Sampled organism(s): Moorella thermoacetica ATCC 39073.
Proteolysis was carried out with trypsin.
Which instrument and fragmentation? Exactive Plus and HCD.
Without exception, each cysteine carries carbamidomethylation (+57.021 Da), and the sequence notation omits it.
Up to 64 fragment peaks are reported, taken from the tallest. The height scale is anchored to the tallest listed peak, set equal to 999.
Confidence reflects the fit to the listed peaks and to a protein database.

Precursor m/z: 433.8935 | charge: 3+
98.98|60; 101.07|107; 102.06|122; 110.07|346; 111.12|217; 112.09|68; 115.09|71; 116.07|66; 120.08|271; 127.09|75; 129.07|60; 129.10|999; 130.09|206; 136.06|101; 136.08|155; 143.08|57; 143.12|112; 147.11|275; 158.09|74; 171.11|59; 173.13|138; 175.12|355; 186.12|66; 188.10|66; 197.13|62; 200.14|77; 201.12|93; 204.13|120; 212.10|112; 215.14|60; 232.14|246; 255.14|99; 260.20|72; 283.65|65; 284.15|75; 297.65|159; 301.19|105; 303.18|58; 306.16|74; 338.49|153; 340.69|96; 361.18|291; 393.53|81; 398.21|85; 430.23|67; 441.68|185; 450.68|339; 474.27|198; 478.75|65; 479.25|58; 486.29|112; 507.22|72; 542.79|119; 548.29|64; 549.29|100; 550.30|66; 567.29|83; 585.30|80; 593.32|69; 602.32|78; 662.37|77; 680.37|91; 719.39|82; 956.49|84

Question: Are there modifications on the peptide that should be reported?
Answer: No, none.

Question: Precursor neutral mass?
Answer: In daltons, 1298.659, from (m/z − 1.00728) × 3.

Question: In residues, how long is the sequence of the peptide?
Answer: It contains 11 residues.

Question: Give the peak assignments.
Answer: imm(E) at 102.06 | imm(H) at 110.07 | imm(F) at 120.08 | y1-H2O at 129.10 | y1-NH3 at 130.09 | y1 at 147.11 | a2 at 188.10 | y5 2+ at 284.15 | y3 at 301.19 | y6 2+ at 340.69 | y4 at 430.23 | y8 2+ at 478.75 | y9 2+ at 542.79 | y5 at 567.29 | y10 2+ at 593.32 | y6-H2O at 662.37 | y6 at 680.37 | y8 at 956.49

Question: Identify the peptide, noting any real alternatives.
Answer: NTKFELHEGPK
Reliability: 0.98
Could also be: -

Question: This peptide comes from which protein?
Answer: Putative sulfite reductase-associated electron transfer protein DsrM (Moth_1602, Q2RI31), residues 106 to 116 (shared; other genes: 1).

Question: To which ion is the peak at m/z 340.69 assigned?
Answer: m/z 340.69: y6 2+, the last 6 residues (LHEGPK), charge 2+.